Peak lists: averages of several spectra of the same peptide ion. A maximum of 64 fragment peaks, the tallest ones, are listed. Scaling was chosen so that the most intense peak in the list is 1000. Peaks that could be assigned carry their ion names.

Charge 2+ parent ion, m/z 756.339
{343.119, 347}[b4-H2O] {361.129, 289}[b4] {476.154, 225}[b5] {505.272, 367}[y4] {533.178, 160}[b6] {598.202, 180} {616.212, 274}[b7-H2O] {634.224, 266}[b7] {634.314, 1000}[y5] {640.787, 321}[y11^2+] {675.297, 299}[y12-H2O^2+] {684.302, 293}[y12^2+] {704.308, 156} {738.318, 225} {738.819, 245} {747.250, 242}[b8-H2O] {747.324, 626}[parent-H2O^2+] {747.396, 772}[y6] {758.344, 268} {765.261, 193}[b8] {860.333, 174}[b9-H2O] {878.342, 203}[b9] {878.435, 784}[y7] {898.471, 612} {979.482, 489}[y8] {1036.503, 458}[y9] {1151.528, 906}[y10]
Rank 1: SGSEN[Deamidated]GTMIENMIK (99%)
Molecular formula: C60H102N16O25S2 | Monoisotopic mass: 1510.6643 Da | Bonds covered: 9 of 13 | Residues the ladder does not order: S1-G2, N11-K14

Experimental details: Origin (species): Zea mays. Fragmented using CID.